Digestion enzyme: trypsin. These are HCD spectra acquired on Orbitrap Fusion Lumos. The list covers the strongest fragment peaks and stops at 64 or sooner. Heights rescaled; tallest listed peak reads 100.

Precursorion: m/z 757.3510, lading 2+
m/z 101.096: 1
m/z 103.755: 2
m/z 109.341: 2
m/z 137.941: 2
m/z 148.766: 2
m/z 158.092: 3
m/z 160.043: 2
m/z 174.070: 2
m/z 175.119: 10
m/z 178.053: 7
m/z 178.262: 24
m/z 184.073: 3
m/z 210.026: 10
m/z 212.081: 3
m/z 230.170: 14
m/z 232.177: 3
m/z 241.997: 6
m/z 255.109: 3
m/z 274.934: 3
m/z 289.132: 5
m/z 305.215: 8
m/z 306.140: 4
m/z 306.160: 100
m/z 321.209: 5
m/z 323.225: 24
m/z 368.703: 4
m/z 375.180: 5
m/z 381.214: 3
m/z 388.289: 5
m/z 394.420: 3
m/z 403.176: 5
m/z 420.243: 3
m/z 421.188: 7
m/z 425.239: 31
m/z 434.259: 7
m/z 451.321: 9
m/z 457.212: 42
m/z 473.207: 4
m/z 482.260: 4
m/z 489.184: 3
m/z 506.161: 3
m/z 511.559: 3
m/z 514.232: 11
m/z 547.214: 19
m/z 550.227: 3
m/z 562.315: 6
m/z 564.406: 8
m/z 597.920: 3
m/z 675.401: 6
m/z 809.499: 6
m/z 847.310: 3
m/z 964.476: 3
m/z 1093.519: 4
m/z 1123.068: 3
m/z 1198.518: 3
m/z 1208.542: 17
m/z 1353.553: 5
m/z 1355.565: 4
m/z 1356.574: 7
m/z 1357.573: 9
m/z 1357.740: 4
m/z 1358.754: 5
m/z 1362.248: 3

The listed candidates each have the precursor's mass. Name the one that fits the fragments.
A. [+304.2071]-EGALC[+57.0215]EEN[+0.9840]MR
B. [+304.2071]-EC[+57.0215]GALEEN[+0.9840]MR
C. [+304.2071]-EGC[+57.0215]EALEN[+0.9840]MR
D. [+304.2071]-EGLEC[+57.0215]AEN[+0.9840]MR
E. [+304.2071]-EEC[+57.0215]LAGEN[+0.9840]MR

A - [+304.2071]-EGALC[+57.0215]EEN[+0.9840]MR.

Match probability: 0.99
Peaks accounted for: 306.160 = y2, 1208.542 = b8, 175.119 = y1, 305.215 = whole tag, 434.259 = b1, 421.188 = y3, 562.315 = b3, 675.401 = b4, 289.132 = y2-NH3, 403.176 = y3-H2O, 1093.519 = b7, 964.476 = b6, 550.227 = y4, 158.092 = y1-NH3